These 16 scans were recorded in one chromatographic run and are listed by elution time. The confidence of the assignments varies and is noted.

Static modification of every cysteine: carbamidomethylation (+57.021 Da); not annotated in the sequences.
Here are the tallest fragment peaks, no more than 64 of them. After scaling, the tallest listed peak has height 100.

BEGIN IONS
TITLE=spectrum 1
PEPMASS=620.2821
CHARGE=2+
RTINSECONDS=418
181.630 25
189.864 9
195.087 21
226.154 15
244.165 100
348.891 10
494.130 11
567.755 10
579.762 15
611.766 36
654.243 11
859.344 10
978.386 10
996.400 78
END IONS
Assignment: HGQDDTINDPK (85%)
Formula: C50H78N16O21 | Mass error: -2.5 ppm | Intensity explained: 75% | Order not shown by the fragments: H1-G2, Q3-T6, I7-D9, P10-K11
Interpreted peaks: 244.165 -> y2 | 996.400 -> b9 | 611.766 -> parent-NH3^2+ | 195.087 -> b2 | 226.154 -> y2-H2O | 654.243 -> b6 | 978.386 -> b9-H2O

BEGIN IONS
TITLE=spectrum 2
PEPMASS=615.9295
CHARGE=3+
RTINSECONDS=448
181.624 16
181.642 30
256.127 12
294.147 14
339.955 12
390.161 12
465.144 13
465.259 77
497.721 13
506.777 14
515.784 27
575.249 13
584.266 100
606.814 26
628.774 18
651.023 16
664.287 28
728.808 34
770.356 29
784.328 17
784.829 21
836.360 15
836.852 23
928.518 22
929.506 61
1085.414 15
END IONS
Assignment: SSSQEAFDSHGNTEHGR (90%)
Formula: C73H108N26O31 | Mass error: -0.4 ppm | Intensity explained: 28% | Order not shown by the fragments: S3-Q4, F7-D8, S9-H10, G11-R17
Interpreted peaks: 728.808 -> y13^2+ | 770.356 -> y7 | 664.287 -> y12^2+ | 784.829 -> y14-NH3^2+ isotope | 628.774 -> y11^2+ | 784.328 -> y14-NH3^2+ | 836.360 -> y15^2+ | 497.721 -> y9^2+ | 390.161 -> b4

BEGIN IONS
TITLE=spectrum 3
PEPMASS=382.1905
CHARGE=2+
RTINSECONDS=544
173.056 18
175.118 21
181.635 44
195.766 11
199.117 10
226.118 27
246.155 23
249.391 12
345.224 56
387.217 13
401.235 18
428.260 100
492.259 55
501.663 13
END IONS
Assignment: DGVM[+15.9949]VAR (99%)
Formula: C30H54N10O11S | Mass error: -3.9 ppm | Intensity explained: 65% | Order not shown by the fragments: D1-G2
Interpreted peaks: 428.260 -> y4-CH4SO | 345.224 -> y3 | 492.259 -> y4 | 246.155 -> y2 | 175.118 -> y1 | 173.056 -> b2

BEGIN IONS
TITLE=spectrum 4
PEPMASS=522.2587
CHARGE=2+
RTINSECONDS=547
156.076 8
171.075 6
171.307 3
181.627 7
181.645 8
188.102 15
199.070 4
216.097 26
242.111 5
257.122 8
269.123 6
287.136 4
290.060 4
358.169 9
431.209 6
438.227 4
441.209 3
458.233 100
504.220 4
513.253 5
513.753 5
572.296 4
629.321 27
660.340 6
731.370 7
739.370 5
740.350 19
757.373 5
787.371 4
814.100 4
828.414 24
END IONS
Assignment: NTAQGTLTTH (99%)
Formula: C42H70N14O17 | Mass error: -1.4 ppm | Intensity explained: 51% | Order not shown by the fragments: N1-T2, T6-L7
Interpreted peaks: 629.321 -> y6 | 216.097 -> b2 | 828.414 -> y8 | 740.350 -> y7-NH3 | 188.102 -> a2 | 358.169 -> y3 | 257.122 -> y2 | 156.076 -> y1 | 269.123 -> b3-H2O | 513.753 -> parent-H2O^2+ isotope | 757.373 -> y7 | 739.370 -> y7-H2O | 513.253 -> parent-H2O^2+ | 199.070 -> b2-NH3 | 287.136 -> b3 | 572.296 -> y5

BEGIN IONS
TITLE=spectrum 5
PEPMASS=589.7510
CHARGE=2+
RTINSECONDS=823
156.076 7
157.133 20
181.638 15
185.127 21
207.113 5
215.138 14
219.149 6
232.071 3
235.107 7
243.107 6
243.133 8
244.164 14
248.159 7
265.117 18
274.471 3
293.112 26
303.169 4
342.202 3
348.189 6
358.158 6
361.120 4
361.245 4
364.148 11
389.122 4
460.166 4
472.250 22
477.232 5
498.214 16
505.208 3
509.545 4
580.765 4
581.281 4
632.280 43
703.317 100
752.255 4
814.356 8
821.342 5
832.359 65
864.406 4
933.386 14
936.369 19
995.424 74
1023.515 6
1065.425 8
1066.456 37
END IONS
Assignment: LEDYNEATHS (70%)
Interpreted peaks: 936.369 -> y8 | 215.138 -> a2 | 1065.425 -> y9 | 243.133 -> b2 | 358.158 -> b3 | 243.107 -> y2 | 821.342 -> y7 | 460.166 -> y8-NH3^2+

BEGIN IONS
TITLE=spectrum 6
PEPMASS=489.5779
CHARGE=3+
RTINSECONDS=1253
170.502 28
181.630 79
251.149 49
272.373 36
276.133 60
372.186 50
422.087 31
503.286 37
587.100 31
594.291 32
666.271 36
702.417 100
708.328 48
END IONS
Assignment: IHLDDNANAIQDK (90%)
Formula: C61H99N19O23 | Mass error: -2.9 ppm | Intensity explained: 35% | Order not shown by the fragments: I1-H2, L3-D5, A7-A9, I10-K13
Interpreted peaks: 372.186 -> y3-H2O | 251.149 -> b2 | 708.328 -> b6 | 503.286 -> y4 | 594.291 -> b5

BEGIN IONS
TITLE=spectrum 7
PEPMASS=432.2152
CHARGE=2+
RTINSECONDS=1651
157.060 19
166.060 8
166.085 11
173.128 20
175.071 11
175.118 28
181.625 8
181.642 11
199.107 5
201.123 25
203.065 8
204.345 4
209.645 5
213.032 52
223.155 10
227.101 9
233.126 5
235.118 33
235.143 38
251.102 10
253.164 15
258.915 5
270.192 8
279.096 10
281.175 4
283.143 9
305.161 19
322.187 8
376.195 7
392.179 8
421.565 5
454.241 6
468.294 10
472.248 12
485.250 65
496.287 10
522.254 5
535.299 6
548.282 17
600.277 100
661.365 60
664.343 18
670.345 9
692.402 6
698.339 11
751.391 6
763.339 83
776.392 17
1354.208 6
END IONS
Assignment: SDLRPEF (98%)
Formula: C38H58N10O13 | Mass error: -3.0 ppm | Intensity explained: 20% | Order not shown by the fragments: P5-E6
Interpreted peaks: 661.365 -> y5 | 548.282 -> y4 | 776.392 -> y6 | 472.248 -> b4 | 166.085 -> y1 | 175.071 -> a2 | 698.339 -> b6 | 670.345 -> a6 | 203.065 -> b2 | 392.179 -> y3 | 454.241 -> b4-H2O

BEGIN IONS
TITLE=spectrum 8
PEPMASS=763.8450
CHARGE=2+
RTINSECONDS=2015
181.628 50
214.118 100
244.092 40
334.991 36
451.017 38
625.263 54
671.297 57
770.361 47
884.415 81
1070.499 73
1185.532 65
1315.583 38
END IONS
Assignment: VNENWNVEDGHIT (90%)
Formula: C65H95N19O24 | Mass error: -2.8 ppm | Intensity explained: 67% | Order not shown by the fragments: V1-N2, E3-N4, E8-T13
Interpreted peaks: 214.118 -> b2 | 884.415 -> y8 | 1070.499 -> y9 | 671.297 -> y6 | 625.263 -> b5-H2O | 770.361 -> y7 | 244.092 -> int(NE)

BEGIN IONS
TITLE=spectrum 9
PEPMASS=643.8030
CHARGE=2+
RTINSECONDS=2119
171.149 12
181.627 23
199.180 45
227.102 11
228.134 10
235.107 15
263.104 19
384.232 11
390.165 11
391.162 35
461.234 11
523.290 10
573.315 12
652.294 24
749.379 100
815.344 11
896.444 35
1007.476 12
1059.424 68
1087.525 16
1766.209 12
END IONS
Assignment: FDQFPEYVNK (80%)
Interpreted peaks: 749.379 -> y6 | 896.444 -> y7 | 391.162 -> b3 | 263.104 -> b2 | 235.107 -> a2 | 1007.476 -> y8-NH3 | 390.165 -> int(PEY) | 227.102 -> int(PE) | 523.290 -> y4

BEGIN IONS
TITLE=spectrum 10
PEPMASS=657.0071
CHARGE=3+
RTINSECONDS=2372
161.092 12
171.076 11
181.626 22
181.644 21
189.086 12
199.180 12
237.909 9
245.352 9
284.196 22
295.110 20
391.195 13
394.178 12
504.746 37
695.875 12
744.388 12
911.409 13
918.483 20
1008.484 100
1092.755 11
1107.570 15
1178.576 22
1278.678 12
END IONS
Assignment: STGGYIIVAVPHENNELR (90%)
Formula: C86H137N25O28 | Mass error: -3.6 ppm | Intensity explained: 59% | Order not shown by the fragments: S1-T2, G3-I6, I7-V8, P11-R18
Interpreted peaks: 1008.484 -> y8 | 504.746 -> y8^2+ | 1178.576 -> y10 | 284.196 -> int(IVA) | 1107.570 -> y9 | 391.195 -> int(GGYI) | 161.092 -> a2 | 695.875 -> y12^2+ | 189.086 -> b2 | 171.076 -> b2-H2O

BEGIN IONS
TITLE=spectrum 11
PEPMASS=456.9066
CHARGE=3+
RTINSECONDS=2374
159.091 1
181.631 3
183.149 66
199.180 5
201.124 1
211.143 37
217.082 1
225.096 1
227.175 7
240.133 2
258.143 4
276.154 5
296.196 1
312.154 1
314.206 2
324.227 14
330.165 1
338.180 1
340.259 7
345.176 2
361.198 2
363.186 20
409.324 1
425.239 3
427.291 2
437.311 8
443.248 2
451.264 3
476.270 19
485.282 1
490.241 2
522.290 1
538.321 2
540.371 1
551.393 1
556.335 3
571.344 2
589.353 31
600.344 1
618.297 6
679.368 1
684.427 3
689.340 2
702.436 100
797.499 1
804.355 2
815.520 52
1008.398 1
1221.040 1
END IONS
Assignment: HSILIDAGAEWR selected as M+1 (80%)
Interpreted peaks: 618.297 -> y5 | 451.264 -> b4 | 361.198 -> y2 | 804.355 -> y7 | 490.241 -> y3 | 345.176 -> y6^2+ | 689.340 -> y6 | 159.091 -> immonium W | 338.180 -> b3 | 679.368 -> b6 | 225.096 -> b2

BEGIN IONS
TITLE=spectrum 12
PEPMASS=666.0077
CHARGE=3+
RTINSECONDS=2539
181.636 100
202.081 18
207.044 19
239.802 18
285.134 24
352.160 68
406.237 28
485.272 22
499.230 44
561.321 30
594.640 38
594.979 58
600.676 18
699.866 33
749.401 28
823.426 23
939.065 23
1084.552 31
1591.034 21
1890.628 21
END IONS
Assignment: DVHFVSNIDGTHIAETLK (90%)
Formula: C88H138N24O29 | Mass error: -2.4 ppm | Intensity explained: 63% | Order not shown by the fragments: D1-V2, S6-I8, G10-T11, H12-I13, A14-K18
Interpreted peaks: 352.160 -> b3 | 594.979 -> y16^3+ isotope | 499.230 -> b4 | 594.640 -> y16^3+ | 699.866 -> y13^2+ | 1084.552 -> y10 | 561.321 -> y5 | 749.401 -> y14^2+ | 406.237 -> y7^2+ | 285.134 -> int(HF) | 485.272 -> y9^2+ | 202.081 -> int(SN)

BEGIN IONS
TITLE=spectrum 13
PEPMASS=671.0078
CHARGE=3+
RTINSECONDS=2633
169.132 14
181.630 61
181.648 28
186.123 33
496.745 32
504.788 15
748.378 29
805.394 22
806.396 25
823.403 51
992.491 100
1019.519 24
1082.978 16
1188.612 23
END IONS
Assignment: NVGQSHSIPVPFLETEEK (60%)
Interpreted peaks: 992.491 -> y8 | 823.403 -> b8 | 186.123 -> a2 | 496.745 -> y8^2+ | 748.378 -> y6 | 1019.519 -> b10 | 1188.612 -> y10 | 805.394 -> b8-H2O

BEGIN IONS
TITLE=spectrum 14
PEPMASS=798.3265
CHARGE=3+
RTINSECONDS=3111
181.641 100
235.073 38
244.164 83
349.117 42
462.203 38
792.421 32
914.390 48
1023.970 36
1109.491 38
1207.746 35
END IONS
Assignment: SM[+15.9949]NLIDGFDCFYSTDDHDPK (90%)
Formula: C102H145N25O38S2 | Mass error: -2.0 ppm | Intensity explained: 51% | Order not shown by the fragments: S1-M2, I5-Y12, S13-D18, P19-K20
Interpreted peaks: 244.164 -> y2 | 914.390 -> y8 | 349.117 -> b3 | 462.203 -> b4 | 235.073 -> b2

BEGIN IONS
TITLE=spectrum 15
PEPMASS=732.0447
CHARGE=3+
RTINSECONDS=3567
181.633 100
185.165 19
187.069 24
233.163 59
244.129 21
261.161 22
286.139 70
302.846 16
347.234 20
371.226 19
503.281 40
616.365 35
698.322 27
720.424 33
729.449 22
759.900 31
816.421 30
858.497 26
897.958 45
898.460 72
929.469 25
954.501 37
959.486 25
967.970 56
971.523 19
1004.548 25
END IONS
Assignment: ADVIYNGELDVHFPYLTVK selected as M+1 (90%)
Formula: C103H153N23O30 | Intensity explained: 39% | Order not shown by the fragments: A1-D2, N6-V11, H12-F13, P14-L16, T17-K19
Interpreted peaks: 898.460 -> y15^2+ isotope | 286.139 -> b3 | 897.958 -> y15^2+ | 954.501 -> y16^2+ | 720.424 -> y6 | 816.421 -> y14^2+ | 1004.548 -> y8 | 187.069 -> b2 | 347.234 -> y3

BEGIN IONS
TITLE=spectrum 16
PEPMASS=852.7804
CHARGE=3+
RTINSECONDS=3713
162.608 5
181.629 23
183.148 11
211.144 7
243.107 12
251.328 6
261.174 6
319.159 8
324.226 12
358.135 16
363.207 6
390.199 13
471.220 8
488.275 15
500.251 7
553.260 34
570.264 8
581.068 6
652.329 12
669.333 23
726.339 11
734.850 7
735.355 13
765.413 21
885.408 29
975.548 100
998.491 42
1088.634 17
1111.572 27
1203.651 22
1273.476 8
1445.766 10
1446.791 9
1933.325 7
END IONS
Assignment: PYHTAVTDLLNQDLPILVYAGDK (99%)
Formula: C117H182N28O36 | Mass error: -3.0 ppm | Intensity explained: 85% | Order not shown by the fragments: P1-A5, T7-D8, N11-Q12, P15-I16, G21-K23
Interpreted peaks: 975.548 -> y9 | 998.491 -> b9 | 553.260 -> y5 | 885.408 -> b8 | 1111.572 -> b10 | 669.333 -> b6 | 1203.651 -> y11 | 765.413 -> y7 | 1088.634 -> y10 | 358.135 -> int(NQD) | 488.275 -> y9^2+ | 735.355 -> b13^2+ isotope | 390.199 -> y4 | 652.329 -> y6 | 243.107 -> int(NQ) | 324.226 -> int(LPI) | 726.339 -> b13-NH3^2+ | 183.148 -> int(LP-CO) | 1445.766 -> y13 | 570.264 -> b5 | 471.220 -> int(LNQD) | 319.159 -> y3 | 734.850 -> b13^2+ | 211.144 -> int(LP)

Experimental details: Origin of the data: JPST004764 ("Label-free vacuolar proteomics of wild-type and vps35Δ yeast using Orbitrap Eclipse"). Taxonomy: Saccharomyces cerevisiae. The study asks which proteins, especially retromer cargoes, accumulate in the vacuole when the retromer subunit Vps35 is missing. Vacuoles were isolated from wild-type and vps35 deletion budding yeast grown to stationary phase and compared by label-free proteomics. Recorded for this sample: strain: BY4741; material: isolated vacuoles; genotype: wild type; time: stationary phase. Protease: trypsin. Fragmentation: HCD; instrument: Orbitrap Eclipse.